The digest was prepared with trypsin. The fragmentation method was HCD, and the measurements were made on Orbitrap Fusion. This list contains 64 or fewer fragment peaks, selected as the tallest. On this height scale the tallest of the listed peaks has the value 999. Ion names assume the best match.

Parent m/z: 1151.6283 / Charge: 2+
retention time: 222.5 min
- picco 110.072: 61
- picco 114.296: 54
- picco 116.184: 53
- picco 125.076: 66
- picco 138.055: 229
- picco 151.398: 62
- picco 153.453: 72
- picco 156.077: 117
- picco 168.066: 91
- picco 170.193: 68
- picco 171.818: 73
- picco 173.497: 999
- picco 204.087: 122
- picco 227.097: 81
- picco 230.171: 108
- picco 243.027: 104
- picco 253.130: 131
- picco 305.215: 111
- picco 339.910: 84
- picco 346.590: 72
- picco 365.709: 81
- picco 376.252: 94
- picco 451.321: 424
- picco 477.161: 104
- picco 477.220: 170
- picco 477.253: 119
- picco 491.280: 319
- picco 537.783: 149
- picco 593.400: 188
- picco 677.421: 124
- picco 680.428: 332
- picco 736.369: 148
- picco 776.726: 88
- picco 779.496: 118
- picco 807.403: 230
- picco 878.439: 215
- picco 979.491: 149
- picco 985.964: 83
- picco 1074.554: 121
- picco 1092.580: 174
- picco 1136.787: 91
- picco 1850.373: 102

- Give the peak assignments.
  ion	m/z
y1	451.32
y3	593.40
y4	680.43
y5	779.50
b1	376.25
b2	491.28
b5	736.37
b6	807.40
b7	878.44
b8	979.49
b9	1092.58
b9-H2O	1074.55
intact tag	305.22

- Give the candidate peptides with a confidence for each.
  (tmtpro)-ADMGGAATIC(cam)SAIVSAAK(tmtpro)
Match confidence: 99%

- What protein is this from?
  Cytosol aminopeptidase (Lap3, Q9CPY7), residues 304 to 321.

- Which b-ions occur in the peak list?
  b1, b2, b5, b6, b7, b8 and b9.

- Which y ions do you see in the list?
  y1, y3, y4 and y5.

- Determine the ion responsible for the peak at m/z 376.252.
  At m/z 376.252: b1, corresponding to the first residue (A), charge 1+.